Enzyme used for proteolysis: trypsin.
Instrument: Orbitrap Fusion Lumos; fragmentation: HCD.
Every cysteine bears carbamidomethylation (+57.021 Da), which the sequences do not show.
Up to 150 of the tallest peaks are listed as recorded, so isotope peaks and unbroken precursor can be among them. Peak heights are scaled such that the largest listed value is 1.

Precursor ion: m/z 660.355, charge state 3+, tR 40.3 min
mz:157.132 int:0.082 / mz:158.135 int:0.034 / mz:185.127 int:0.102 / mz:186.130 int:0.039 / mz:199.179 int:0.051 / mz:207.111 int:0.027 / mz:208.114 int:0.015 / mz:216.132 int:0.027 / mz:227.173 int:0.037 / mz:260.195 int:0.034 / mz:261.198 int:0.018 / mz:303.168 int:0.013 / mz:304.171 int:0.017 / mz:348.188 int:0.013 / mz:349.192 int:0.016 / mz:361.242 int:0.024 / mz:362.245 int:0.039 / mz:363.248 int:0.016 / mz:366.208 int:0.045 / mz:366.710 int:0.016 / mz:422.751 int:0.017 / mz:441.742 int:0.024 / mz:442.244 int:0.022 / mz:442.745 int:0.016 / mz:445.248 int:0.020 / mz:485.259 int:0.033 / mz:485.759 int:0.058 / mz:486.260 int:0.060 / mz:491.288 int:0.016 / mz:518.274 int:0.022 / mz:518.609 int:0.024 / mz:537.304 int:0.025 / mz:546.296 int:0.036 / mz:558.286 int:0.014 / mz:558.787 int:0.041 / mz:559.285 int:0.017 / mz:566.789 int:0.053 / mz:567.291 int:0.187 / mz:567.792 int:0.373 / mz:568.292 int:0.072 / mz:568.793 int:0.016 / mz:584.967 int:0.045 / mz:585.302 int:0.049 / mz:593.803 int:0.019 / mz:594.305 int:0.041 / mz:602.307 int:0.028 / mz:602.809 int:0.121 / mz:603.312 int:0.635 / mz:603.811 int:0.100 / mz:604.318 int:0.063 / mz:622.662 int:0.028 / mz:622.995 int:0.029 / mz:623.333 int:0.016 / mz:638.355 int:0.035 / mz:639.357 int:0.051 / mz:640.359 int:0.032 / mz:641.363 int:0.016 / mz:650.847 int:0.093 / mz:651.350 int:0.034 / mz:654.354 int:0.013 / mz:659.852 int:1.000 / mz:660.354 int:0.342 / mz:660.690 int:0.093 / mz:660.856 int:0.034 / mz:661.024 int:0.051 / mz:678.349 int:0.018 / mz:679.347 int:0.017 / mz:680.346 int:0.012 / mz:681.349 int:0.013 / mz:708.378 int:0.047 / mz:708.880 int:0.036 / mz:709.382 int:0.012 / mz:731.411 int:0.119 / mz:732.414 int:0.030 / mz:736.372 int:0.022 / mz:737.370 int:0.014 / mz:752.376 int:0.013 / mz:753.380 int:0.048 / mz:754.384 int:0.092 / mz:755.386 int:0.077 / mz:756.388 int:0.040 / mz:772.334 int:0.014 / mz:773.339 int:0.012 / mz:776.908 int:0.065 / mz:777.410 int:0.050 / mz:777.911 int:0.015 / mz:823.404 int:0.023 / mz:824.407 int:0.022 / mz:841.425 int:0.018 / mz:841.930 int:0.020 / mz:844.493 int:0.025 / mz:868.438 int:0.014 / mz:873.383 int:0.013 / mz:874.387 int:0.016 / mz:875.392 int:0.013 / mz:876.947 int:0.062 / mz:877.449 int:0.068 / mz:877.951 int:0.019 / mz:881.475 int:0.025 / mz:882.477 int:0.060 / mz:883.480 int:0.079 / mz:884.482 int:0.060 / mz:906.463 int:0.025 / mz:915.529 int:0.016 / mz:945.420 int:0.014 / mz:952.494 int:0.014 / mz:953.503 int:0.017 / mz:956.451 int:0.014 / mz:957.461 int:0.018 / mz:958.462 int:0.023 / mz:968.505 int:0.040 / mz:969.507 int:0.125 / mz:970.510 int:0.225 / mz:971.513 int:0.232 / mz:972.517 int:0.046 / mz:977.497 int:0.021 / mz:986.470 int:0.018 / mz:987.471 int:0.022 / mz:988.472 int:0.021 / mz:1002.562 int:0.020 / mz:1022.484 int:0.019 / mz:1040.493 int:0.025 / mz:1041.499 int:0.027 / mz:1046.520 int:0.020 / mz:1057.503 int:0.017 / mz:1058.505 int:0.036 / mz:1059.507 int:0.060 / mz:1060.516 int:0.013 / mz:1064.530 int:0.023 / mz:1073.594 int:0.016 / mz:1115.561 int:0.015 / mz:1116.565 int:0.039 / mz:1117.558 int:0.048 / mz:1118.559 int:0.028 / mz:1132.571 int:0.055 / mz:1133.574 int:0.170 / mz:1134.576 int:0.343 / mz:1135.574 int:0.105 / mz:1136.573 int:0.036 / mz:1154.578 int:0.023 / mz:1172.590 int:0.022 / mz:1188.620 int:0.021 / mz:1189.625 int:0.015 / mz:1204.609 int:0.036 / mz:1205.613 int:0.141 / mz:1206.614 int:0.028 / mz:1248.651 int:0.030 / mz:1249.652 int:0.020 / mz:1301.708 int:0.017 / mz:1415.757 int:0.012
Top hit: LLAEHNLDASAIKGTGVGGR (99%)
Formula: C84H143N27O28 | Bonds covered: 15 of 19 | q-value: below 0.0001
Interpreted peaks:
ion	m/z
a_2	199.179
b_2	227.173
y_8++	366.208
y_8++ M+1	366.710
y_9++	422.751
y_5	445.248
y_12++	537.304
y_6	546.296
y_18+++	584.967
y_18+++ M+1	585.302
y_7	603.312
y_7 M+1	604.318
y_19+++	622.662
y_19+++ M+1	622.995
y_19+++ M+2	623.333
p-H2O+++	654.354
p+++	660.354
p+++ M+1	660.690
p+++ M+2	661.024
b_6	678.349
y_15++	708.378
y_15++ M+1	708.880
y_15++ M+2	709.382
y_8	731.411
y_8 M+1	732.414
y_16++	776.908
y_16++ M+1	777.410
y_16++ M+2	777.911
y_17++	841.425
y_17++ M+1	841.930
y_9	844.493
y_18-NH3++	868.438
y_18++	876.947
y_18++ M+1	877.449
y_18++ M+2	877.951
b_8	906.463
y_10	915.529
b_9	977.497
y_11	1002.562
b_10-H2O	1046.520
b_10	1064.530
y_12	1073.594
b_11-H2O	1117.558
b_11-H2O M+1	1118.559
y_13	1188.620
y_13 M+1	1189.625
b_12	1248.651
b_12 M+1	1249.652
y_14	1301.708
y_15	1415.757